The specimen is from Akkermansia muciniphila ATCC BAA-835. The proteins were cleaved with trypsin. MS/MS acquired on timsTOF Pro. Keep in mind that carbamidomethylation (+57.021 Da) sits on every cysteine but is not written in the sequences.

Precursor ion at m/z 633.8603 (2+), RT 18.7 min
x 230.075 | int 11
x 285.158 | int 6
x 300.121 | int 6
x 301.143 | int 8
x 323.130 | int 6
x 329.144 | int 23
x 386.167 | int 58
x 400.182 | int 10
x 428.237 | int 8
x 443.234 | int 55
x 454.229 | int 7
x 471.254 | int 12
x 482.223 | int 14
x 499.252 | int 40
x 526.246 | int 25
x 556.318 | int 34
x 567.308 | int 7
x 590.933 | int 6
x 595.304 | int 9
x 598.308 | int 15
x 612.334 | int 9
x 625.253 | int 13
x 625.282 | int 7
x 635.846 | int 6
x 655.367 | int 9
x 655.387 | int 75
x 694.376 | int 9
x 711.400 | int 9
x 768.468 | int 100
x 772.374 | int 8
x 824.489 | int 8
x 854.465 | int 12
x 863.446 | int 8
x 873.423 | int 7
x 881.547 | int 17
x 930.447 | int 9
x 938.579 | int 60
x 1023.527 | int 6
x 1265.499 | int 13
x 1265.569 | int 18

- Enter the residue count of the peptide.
  12 residues long.

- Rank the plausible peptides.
  NDVGIIVLPNGR
Conf.: confident
Competing matches: none

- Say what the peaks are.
  443.234 -> y4; 556.318 -> y5; 655.387 -> y6; 768.468 -> y7; 881.547 -> y8; 938.579 -> y9; 230.075 -> b2; 329.144 -> b3; 386.167 -> b4; 499.252 -> b5; 612.334 -> b6; 711.400 -> b7; 824.489 -> b8; 482.223 -> b5-NH3; 595.304 -> b6-NH3; 694.376 -> b7-NH3; 471.254 -> a5

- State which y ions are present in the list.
  y4, y5, y6, y7, y8 and y9.